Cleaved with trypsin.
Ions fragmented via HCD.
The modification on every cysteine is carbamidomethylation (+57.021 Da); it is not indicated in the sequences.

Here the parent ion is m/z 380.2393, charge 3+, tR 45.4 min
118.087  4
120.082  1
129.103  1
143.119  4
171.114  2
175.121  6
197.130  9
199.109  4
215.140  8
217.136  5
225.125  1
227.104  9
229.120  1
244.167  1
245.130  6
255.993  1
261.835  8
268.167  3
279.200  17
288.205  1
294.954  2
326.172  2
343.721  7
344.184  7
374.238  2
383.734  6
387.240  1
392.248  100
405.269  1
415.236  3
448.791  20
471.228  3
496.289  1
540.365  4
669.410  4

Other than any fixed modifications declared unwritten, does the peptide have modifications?
No, there is none to report.

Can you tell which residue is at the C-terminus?
The residue is arginine (R).

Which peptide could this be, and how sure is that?
KNLPERLLR
Confidence: 0.90

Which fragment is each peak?
y1 at 175.12 | int. PE-CO at 199.11 | int. PE at 227.10 | y6 3+ at 261.84 | y4 2+ at 279.20 | y2 at 288.21 | y5 2+ at 343.72 | precursor-H2O 3+ at 374.24 | y6-NH3 2+ at 383.73 | y6 2+ at 392.25 | y7 2+ at 448.79 | int. LPER at 496.29 | y4-NH3 at 540.37 | y5-NH3 at 669.41